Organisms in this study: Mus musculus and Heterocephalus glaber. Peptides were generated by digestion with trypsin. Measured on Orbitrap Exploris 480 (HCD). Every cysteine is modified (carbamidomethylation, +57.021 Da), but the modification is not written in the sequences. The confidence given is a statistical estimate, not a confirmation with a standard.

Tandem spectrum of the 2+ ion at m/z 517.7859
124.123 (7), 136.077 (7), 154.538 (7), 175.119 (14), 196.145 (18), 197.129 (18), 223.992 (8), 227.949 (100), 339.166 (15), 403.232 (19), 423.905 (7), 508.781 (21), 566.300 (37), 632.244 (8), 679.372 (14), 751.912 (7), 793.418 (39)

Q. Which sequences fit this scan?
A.
1) QLNIYVQ(deam)R, probability 0.98

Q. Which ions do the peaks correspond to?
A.
  136.08 Y immonium
  175.12 y1+
  339.17 b3-NH3+
  403.23 y3+
  508.78 precursor-H2O++
  566.30 y4+
  679.37 y5+
  793.42 y6+